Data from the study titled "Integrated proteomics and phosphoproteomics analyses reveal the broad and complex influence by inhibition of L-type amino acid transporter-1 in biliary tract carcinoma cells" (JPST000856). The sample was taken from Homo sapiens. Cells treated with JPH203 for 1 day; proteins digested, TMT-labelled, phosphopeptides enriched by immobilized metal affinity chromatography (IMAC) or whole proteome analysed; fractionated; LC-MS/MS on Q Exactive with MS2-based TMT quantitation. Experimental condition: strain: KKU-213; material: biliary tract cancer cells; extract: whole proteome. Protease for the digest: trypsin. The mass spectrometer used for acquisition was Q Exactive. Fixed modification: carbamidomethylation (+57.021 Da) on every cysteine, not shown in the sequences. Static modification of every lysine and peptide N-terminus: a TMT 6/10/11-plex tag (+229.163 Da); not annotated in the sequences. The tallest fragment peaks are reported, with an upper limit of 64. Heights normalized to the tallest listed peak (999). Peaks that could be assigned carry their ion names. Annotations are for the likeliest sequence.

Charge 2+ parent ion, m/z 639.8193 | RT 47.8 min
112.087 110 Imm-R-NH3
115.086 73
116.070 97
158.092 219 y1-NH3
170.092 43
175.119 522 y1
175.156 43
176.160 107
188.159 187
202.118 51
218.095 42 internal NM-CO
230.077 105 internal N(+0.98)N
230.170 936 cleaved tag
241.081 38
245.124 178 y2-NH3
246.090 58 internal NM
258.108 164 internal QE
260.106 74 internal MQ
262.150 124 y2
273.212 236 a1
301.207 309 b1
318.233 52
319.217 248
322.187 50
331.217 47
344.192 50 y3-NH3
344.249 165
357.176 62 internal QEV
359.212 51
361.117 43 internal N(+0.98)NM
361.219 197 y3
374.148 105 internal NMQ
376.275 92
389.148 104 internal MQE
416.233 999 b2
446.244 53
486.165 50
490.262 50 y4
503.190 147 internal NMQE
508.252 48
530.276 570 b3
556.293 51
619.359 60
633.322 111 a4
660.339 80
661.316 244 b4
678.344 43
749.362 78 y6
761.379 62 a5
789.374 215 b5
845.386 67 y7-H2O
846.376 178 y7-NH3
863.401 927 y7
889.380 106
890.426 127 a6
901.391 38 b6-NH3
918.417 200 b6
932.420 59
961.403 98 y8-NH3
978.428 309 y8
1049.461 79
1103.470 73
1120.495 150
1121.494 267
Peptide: AN(+0.98)NMQEVSR
Match probability: 99%
Modified residues: deamidation on N2
Chemical formula: C48[13C]4H88N15[15N]O19S
Bond coverage: 8 of 8
From protein: Mitochondrial disaggregase (CLPB, Q9H078)
Position in protein: 144-152
Organism: Homo sapiens
Order taken from the database: none